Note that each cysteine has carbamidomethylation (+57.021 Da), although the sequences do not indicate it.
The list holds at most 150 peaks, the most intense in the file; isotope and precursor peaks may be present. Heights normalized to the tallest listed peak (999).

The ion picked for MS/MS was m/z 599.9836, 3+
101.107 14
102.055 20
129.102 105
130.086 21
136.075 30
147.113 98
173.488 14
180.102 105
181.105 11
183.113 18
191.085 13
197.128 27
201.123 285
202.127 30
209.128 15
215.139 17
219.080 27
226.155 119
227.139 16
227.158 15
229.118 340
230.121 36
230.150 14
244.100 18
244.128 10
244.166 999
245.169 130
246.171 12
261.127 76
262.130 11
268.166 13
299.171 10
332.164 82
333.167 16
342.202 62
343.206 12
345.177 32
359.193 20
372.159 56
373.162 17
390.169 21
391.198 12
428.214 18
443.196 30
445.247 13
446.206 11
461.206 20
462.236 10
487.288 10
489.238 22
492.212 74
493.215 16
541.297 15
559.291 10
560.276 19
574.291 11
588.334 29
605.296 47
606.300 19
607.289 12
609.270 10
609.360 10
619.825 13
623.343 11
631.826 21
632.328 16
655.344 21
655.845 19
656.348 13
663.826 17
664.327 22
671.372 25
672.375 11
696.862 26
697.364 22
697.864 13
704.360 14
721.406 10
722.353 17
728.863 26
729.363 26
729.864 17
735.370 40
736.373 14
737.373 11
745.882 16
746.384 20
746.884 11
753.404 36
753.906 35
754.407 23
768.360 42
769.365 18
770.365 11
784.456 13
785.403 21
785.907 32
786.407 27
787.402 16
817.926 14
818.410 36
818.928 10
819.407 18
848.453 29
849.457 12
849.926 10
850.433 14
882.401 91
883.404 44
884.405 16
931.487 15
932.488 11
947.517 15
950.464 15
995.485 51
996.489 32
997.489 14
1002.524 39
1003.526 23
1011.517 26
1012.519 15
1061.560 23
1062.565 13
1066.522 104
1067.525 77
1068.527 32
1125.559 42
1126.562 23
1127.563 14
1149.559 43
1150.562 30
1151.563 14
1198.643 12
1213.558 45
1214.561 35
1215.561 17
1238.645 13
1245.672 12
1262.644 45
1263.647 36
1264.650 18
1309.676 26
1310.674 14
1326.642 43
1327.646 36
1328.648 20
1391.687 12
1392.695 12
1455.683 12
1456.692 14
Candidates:
* VELM[Oxidation]ALNYLM[Oxidation]TKDPK	fairly high
Elemental formula: C79H132N18O25S2
Precursor error: +13.2 ppm
Matched intensity: 71%
Bonds covered: 14 of 14
Observed mass: 1796.929 Da
Explained peaks:
| m/z | ion |
|---|---|
| 101.107 | immonium K |
| 102.055 | immonium E |
| 129.102 | y1-H2O |
| 130.086 | y1-NH3 |
| 136.075 | immonium Y |
| 147.113 | y1 |
| 180.102 | y3++ |
| 191.085 | int(M[Oxidation]A-CO) |
| 201.123 | a2 |
| 202.127 | a2 isotope |
| 219.080 | int(M[Oxidation]A) |
| 226.155 | y2-H2O |
| 227.139 | y2-NH3 |
| 227.158 | y2-H2O isotope |
| 229.118 | b2 |
| 230.121 | b2 isotope |
| 230.150 | int(TK) |
| 244.128 | int(KD) |
| 244.166 | y2 |
| 245.169 | y2 isotope |
| 246.171 | y2 2nd isotope |
| 261.127 | int(LM[Oxidation]) |
| 262.130 | int(LM[Oxidation]) isotope |
| 299.171 | int(ALN) |
| 332.164 | int(LM[Oxidation]A) |
| 333.167 | int(LM[Oxidation]A) isotope |
| 342.202 | b3 |
| 343.206 | b3 isotope |
| 345.177 | int(TKD) |
| 359.193 | y3 |
| 372.159 | int(ELM[Oxidation]-H2O) |
| 373.162 | int(ELM[Oxidation]-H2O) isotope |
| 390.169 | int(ELM[Oxidation]) |
| 391.198 | int(LNY) |
| 445.247 | int(LM[Oxidation]AL) |
| 446.206 | int(M[Oxidation]ALN) |
| 461.206 | int(ELM[Oxidation]A) |
| 462.236 | int(ALNY) |
| 487.288 | y4 |
| 489.238 | b4 |
| 492.212 | int(M[Oxidation]TKD) |
| 493.215 | int(M[Oxidation]TKD) isotope |
| 560.276 | b5 |
| 588.334 | y5 |
| 609.360 | b6-CH4SO |
| 619.825 | y10++ |
| 623.343 | y11-CH4SO++ |
| 655.344 | y11++ |
| 655.845 | y11++ isotope |
| 656.348 | y11++ 2nd isotope |
| 671.372 | y6-CH4SO |
| 672.375 | y6-CH4SO isotope |
| 696.862 | y12-CH4SO++ |
| 697.364 | y12-CH4SO++ isotope |
| 697.864 | y12-CH4SO++ 2nd isotope |
| 728.863 | y12++ |
| 729.363 | y12++ isotope |
| 729.864 | y12++ 2nd isotope |
| 735.370 | y6 |
| 736.373 | y6 isotope |
| 737.373 | y6 2nd isotope |
| 753.404 | y13-CH4SO++ |
| 753.906 | y13-CH4SO++ isotope |
| 754.407 | y13-CH4SO++ 2nd isotope |
| 784.456 | y7-CH4SO |
| 785.403 | y13++ |
| 785.907 | y13++ isotope |
| 786.407 | y13++ 2nd isotope |
| 817.926 | y14-CH4SO++ |
| 848.453 | y7 |
| 849.457 | y7 isotope |
| 849.926 | y14++ |
| 850.433 | y14++ isotope |
| 947.517 | y8-CH4SO |
| 950.464 | b8 |
| 1011.517 | y8 |
| 1012.519 | y8 isotope |
| 1061.560 | y9-CH4SO |
| 1062.565 | y9-CH4SO isotope |
| 1125.559 | y9 |
| 1126.562 | y9 isotope |
| 1127.563 | y9 2nd isotope |
| 1238.645 | y10 |
| 1309.676 | y11 |
| 1310.674 | y11 isotope |

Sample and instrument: Proteolytic enzyme: trypsin. MS/MS on Orbitrap Fusion, fragmentation by HCD.